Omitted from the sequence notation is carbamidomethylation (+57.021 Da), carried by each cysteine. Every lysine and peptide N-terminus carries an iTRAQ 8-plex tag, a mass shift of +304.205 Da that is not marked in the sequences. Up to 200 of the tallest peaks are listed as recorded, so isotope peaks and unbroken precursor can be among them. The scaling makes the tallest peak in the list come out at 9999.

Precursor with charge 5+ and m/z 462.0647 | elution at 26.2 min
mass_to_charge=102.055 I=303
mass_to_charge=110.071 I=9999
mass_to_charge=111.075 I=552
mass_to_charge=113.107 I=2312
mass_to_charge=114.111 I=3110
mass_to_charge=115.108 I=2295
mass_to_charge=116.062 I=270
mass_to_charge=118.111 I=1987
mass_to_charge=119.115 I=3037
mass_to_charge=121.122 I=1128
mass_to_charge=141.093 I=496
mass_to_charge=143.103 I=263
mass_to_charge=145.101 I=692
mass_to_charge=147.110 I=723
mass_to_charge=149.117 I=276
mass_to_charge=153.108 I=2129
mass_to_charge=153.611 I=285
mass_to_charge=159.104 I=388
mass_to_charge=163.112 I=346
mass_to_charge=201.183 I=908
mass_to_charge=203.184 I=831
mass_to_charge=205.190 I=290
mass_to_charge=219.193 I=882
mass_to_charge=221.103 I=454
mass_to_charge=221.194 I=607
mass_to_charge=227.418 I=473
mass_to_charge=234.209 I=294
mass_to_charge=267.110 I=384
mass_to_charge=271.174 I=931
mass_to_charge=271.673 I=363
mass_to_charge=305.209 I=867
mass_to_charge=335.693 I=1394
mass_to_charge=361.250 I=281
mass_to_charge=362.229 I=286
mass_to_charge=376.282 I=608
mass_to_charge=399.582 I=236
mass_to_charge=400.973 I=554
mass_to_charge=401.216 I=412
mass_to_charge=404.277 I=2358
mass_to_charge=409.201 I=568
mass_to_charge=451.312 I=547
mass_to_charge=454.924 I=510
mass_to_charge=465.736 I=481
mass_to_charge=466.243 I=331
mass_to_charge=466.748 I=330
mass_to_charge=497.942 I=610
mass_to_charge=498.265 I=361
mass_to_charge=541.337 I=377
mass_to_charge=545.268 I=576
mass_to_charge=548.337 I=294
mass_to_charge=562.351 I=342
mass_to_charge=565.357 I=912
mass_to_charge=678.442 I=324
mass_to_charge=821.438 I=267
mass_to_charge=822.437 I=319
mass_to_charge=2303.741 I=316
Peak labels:
| m/z | ion |
|---|---|
| 451.312 | y1 +K |
| 565.357 | y2 +N |
| 678.442 | y3 +L |
| 404.277 | b1 +V |
| 541.337 | b2 +H |
| 271.174 | b2^2 |
| 335.693 | b3^2 +E |
| 401.216 | b4^2 +M |
| 465.736 | b5^2 +E |
| 454.924 | b6^3 +K |
| 497.942 | b7^3 +E |
| 548.337 | y2-NH3 |
| 376.282 | a1 |
| 267.110 | int(HE) |
| 562.351 | int(EK) |
| 102.055 | imm(E) |
| 110.071 | imm(H) |
| 305.209 | tag ion |
| 113.107 | reporter ion |
| 114.111 | reporter ion |
| 115.108 | reporter ion |
| 118.111 | reporter ion |
| 119.115 | reporter ion |
| 121.122 | reporter ion |
| 111.075 | imm(H) isotope |
| 271.673 | b2^2 isotope |
Candidate: VHEMEKEHLNK
Confidence: 0.99
Elemental formula: C80[13C]21H168N27[15N]3O28S | Calculated mass: 2305.2981 Da | Precursor mass error: -4.7 ppm | Explained intensity: 71% | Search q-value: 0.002 | Order not shown by the fragments: none

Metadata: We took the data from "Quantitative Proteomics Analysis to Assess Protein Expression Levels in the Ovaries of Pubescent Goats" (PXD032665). The sample originates from Capra hircus. Proteolytic enzyme: trypsin. Acquisition was done on Q Exactive HF.